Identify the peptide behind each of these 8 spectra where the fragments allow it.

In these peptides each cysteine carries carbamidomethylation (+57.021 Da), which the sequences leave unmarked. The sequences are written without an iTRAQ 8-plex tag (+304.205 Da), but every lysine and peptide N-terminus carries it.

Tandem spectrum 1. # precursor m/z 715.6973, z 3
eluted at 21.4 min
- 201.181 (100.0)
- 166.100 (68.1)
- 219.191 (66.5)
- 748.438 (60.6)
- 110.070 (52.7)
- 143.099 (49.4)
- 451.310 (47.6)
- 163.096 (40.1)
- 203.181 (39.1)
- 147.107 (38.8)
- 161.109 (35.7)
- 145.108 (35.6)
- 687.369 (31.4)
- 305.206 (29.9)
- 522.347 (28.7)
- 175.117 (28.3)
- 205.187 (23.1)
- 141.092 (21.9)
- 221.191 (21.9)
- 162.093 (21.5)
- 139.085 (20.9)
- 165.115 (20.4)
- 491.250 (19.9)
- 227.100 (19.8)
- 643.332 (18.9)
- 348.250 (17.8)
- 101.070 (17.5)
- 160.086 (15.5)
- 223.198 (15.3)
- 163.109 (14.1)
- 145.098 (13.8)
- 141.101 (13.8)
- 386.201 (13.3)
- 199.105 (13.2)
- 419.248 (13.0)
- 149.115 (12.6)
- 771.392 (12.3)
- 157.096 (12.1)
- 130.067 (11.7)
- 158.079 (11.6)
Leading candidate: NSHQS[Phospho]SATSLPEAK (25%) / NSHQSS[Phospho]ATSLPEAK (25%) / NSHQSSATS[Phospho]LPEAK (20%) / NSHQSSAT[Phospho]SLPEAK (15%)
The fragments leave the site open.
Neutral mass: 2144.070 Da
Peak labels, taking the likeliest candidate:
101.070: imm(Q)
110.070: imm(H)
305.206: intact tag
386.201: b4++
419.248: b1
451.310: y1
522.347: y2
643.332: b3
748.438: y4
771.392: b4

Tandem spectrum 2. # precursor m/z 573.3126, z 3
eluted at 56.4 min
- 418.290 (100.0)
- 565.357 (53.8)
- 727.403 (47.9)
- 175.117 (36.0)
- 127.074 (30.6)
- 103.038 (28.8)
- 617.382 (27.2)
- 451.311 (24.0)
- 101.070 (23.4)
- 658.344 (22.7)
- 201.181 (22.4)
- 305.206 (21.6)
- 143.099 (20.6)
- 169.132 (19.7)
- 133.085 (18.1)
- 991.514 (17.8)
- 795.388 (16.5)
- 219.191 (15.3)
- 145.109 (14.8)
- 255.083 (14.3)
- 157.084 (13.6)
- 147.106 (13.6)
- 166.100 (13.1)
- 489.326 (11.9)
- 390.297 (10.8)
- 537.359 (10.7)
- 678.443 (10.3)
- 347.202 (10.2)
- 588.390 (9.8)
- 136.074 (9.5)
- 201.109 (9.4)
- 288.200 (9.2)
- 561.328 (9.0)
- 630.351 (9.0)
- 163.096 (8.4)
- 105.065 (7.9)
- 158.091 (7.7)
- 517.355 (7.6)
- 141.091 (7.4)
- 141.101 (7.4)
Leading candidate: LFISQPS[Phospho]TLATR (95%)
Theoretical neutral mass: 1716.9118 Da
Explained intensity: 45%
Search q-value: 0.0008
Neutral mass: 1716.916 Da
Peak labels:
101.070: imm(Q)
158.091: y1-NH3
175.117: y1
305.206: intact tag
347.202: y3
390.297: a1
418.290: b1
537.359: a2
561.328: y5
565.357: b2
630.351: y6-H3PO4
678.443: b3
727.403: y7-H3PO4

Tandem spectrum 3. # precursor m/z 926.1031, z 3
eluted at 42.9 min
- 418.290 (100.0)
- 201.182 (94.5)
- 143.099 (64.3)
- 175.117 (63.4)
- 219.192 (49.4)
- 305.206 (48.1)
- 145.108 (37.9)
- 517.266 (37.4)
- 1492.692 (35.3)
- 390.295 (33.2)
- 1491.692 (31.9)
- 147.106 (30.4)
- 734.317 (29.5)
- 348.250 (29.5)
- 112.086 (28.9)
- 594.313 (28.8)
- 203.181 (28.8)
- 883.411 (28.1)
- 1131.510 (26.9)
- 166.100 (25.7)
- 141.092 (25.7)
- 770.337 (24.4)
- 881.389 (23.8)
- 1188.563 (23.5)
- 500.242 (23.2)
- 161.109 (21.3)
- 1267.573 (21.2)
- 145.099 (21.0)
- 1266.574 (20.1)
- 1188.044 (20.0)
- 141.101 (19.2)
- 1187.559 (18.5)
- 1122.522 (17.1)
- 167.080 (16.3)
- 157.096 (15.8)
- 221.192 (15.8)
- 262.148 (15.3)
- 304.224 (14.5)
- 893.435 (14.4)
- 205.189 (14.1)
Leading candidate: IGS[Phospho]ESSRPSPQGSQLFGCPSASR (40%) / IGSESSRPS[Phospho]PQGSQLFGCPSASR (15%) / IGSES[Phospho]SRPSPQGSQLFGCPSASR (15%) / IGSESS[Phospho]RPSPQGSQLFGCPSASR (15%)
The fragments leave the site open.
Neutral mass: 2775.287 Da
Peak labels, taking the likeliest candidate:
112.086: imm(R-NH3)
175.117: y1
262.148: y2
390.295: a1
418.290: b1
500.242: y5-NH3
517.266: y5
594.313: b9-H3PO4++
734.317: y7
881.389: y8
893.435: precursor-H3PO4+++
1122.522: y10
1266.574: y12
1267.573: b9-H2O
1491.692: y14
1492.692: b11-H2O

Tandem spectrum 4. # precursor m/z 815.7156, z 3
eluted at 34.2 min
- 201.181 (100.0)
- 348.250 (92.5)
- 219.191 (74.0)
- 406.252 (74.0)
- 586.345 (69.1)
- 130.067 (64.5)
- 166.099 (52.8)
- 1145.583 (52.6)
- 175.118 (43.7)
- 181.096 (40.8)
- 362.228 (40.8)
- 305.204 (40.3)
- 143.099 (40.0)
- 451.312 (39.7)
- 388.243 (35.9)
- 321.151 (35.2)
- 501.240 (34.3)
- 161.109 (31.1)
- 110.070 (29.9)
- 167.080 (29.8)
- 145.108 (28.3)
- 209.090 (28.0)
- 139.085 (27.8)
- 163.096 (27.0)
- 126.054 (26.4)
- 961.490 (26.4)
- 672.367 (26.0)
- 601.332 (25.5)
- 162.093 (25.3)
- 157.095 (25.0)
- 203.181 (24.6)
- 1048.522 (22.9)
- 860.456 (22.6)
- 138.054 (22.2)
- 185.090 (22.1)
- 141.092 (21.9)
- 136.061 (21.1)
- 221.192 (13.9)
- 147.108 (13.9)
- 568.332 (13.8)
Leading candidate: TPT[Phospho]PPGS[Phospho]PTPSTSTAAQNLR (70%) / TPT[Phospho]PPGSPT[Phospho]PSTSTAAQNLR (15%) / none of these (15%)
The fragments leave the site open.
Neutral mass: 2444.125 Da
Peak labels, taking the likeliest candidate:
175.118: y1
406.252: b1
586.345: b3-H3PO4
601.332: y5
672.367: y6
860.456: y8
961.490: y9
1048.522: y10
1145.583: y11

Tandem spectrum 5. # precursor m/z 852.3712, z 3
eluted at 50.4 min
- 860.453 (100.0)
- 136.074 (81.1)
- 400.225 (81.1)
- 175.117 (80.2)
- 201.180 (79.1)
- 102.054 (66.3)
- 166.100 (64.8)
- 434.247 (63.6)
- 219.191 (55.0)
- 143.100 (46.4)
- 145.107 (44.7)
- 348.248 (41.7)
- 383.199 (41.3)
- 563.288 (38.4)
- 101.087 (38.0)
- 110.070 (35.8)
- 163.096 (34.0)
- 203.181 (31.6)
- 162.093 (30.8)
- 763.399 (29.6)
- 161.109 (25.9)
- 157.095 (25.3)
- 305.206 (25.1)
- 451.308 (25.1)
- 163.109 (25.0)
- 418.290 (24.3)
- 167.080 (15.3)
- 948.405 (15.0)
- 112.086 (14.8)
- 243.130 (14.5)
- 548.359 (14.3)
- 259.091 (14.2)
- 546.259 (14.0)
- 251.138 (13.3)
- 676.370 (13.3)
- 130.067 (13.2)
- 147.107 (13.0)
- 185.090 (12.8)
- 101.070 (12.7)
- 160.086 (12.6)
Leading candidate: ESNS[Phospho]EDELEYDPSLYPQR (45%) / ES[Phospho]NSEDELEYDPSLYPQR (40%) / none of these (15%)
The fragments leave the site open.
Neutral mass: 2554.092 Da
Peak labels, taking the likeliest candidate:
101.070: imm(Q)
102.054: imm(E)
112.086: imm(R-NH3)
136.074: imm(Y)
175.117: y1
305.206: intact tag
383.199: y3-NH3
400.225: y3
434.247: b1
546.259: y4-NH3
563.288: y4
676.370: y5
763.399: y6
860.453: y7
948.405: b6-H3PO4

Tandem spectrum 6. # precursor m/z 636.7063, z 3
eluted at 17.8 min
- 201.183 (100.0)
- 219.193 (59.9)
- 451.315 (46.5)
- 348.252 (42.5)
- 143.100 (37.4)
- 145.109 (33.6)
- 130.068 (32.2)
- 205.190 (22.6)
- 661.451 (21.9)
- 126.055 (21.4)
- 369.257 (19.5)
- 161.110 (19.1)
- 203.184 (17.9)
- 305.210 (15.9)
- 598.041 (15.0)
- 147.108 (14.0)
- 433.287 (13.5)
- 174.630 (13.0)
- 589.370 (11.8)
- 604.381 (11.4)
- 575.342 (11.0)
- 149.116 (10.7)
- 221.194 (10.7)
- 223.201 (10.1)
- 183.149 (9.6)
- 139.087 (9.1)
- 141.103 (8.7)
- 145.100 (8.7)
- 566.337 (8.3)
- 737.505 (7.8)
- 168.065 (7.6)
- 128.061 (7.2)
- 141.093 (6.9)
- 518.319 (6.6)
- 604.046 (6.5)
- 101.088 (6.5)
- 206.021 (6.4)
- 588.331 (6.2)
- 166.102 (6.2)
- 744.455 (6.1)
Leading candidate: KQTS[Phospho]NPIK (55%) / KQT[Phospho]SNPIK (45%)
The fragments leave the site open.
Neutral mass: 1907.097 Da
Peak labels, taking the likeliest candidate:
305.210: intact tag
369.257: b1++
433.287: b2++
451.315: y1
518.319: b4-H3PO4++
575.342: b5-H3PO4++
604.046: precursor-H3PO4+++
604.381: precursor-H3PO4+++ M+1
661.451: y3
737.505: b1

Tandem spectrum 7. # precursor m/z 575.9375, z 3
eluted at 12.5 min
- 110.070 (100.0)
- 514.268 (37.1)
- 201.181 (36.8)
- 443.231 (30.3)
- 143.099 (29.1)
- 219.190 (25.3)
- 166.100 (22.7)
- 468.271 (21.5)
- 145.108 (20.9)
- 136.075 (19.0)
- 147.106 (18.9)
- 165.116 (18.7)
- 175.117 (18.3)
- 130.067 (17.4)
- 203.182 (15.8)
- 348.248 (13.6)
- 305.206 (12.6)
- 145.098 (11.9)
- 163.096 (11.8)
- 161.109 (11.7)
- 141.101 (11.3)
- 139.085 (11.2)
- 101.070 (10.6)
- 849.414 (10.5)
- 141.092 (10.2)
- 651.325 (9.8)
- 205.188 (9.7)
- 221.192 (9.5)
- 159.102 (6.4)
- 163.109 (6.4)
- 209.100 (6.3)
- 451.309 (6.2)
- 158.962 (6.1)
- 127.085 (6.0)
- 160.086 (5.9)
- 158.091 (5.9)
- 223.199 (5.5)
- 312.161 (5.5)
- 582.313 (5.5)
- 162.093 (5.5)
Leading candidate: YNQS[Phospho]PTHAGGGPR (95%)
Theoretical neutral mass: 1724.7939 Da
Explained intensity: 41%
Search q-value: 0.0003
Neutral mass: 1724.791 Da
Peak labels:
101.070: imm(Q)
110.070: imm(H)
136.075: imm(Y)
158.091: y1-NH3
175.117: y1
312.161: y3-NH3
443.231: y5
468.271: b1
514.268: y6
582.313: b2
651.325: y7

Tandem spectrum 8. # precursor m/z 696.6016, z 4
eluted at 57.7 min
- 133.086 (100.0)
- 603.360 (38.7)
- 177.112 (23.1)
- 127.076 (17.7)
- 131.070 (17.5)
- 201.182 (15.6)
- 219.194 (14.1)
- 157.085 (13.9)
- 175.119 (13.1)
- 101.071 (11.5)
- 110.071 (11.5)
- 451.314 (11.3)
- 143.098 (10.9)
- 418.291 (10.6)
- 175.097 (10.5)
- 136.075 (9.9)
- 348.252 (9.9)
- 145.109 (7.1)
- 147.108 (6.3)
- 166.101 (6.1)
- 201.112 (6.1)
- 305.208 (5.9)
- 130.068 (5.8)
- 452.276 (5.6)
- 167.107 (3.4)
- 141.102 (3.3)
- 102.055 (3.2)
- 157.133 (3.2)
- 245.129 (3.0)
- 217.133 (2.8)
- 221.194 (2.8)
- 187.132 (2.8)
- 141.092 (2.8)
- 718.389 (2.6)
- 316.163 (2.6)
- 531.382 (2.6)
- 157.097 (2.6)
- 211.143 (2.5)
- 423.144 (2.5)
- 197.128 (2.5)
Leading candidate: KS[Phospho]DTEQALAGNDFDPFALR (30%) / KSDT[Phospho]EQALAGNDFDPFALR (30%) / none of these (40%)
The fragments leave the site open.
Neutral mass: 2782.377 Da
Peak labels, taking the likeliest candidate:
101.071: imm(Q)
102.055: imm(E)
175.119: y1
603.360: y5
718.389: y6

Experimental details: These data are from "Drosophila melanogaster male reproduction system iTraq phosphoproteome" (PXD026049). Biological source: Drosophila melanogaster. Sample conditions: material: male reproductive system (testis, accessory gland, ejaculatory duct, ejaculatory bulb); extract: TiO2 phosphopeptide enrichment; mixed conditions: Wolbachia wMel-infected and uninfected males, 3 replicates each. Protein cleavage by trypsin. Note that the data were acquired on Q Exactive HF with HCD fragmentation.